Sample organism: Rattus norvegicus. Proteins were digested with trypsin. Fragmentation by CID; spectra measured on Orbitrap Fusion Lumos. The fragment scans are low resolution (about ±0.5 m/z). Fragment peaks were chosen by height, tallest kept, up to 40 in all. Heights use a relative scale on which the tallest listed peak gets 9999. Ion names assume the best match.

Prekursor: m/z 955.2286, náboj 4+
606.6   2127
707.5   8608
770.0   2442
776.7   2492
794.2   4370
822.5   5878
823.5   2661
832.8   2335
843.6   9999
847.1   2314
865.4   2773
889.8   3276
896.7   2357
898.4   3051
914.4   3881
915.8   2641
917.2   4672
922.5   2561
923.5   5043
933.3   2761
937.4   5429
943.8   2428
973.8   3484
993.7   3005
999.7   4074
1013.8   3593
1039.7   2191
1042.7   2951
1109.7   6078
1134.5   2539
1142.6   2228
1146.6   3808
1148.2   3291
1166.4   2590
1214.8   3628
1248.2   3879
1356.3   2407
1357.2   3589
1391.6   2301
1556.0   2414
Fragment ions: 707.5 y4, 794.2 b14^2, 822.5 y5, 823.5 y5 iso1, 843.6 b15^2, 917.2 b16^2, 923.5 y6, 973.8 b17^2, 993.7 y17^2, 1109.7 b20^2, 1166.4 y20^2 or b22^2, 1248.2 b23^2, 1356.3 b25^2, 1391.6 b26^2
Match: [TMT6plex]-GYSFGHPSS[Dehydrated]VAGEVVFNTGLGGYSEALTDPAYK[TMT6plex], 0.10; alternatively [TMT6plex]-GYS[Dehydrated]FGHPSSVAGEVVFNTGLGGYSEALTDPAYK[TMT6plex], 0.10; alternatively [TMT6plex]-GYSFGHPS[Dehydrated]SVAGEVVFNTGLGGYSEALTDPAYK[TMT6plex], 0.10; alternatively other, 0.70
The site of the modification is ambiguous.
Neutral mass: 3816.885 Da